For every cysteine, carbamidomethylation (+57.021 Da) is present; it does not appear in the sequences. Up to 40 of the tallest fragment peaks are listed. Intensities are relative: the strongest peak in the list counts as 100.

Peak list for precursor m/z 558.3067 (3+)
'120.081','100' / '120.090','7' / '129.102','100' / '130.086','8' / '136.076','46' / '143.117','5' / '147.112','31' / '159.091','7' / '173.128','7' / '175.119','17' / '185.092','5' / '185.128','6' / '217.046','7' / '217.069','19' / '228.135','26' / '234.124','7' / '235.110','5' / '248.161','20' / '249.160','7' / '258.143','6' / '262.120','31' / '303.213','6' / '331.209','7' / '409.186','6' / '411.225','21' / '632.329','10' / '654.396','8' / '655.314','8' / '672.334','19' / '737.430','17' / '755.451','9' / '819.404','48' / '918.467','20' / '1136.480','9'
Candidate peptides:
  AGVIKNATVFNFYTK - 99%
Modified residues: none
Elemental formula: C79H121N19O21
Theoretical neutral mass: 1671.8984 Da
Precursor mass error: -0.1 ppm
Explained intensity: 80%
Bond coverage: 8 of 14
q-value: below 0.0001
Measured neutral mass: 1671.898 Da
Order not shown by the fragments: A1-V3, I4-A7, N11-F12
Fragment assignments: 120.08 is immonium F | 129.10 is y_1-H2O | 130.09 is y_1-NH3 | 136.08 is immonium Y | 147.11 is y_1 | 228.14 is b_3 | 234.12 is internal FN-CO | 248.16 is y_2 | 262.12 is internal FN | 409.19 is internal FNF | 411.23 is y_3 | 654.40 is b_7 | 655.31 is y_5-NH3 | 672.33 is y_5 | 737.43 is b_8-H2O | 755.45 is b_8 | 819.40 is y_6 | 918.47 is y_7

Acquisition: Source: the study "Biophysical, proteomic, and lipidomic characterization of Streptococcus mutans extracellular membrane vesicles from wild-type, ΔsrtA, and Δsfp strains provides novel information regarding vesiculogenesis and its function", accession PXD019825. The biological source of the sample is Streptococcus mutans serotype C. Conditions of this sample: material: cytoplasmic membrane; medium: Terleckyj defined medium; genotype: srtA deletion. Protease used: trypsin. The mass spectrometer was Q Exactive HF.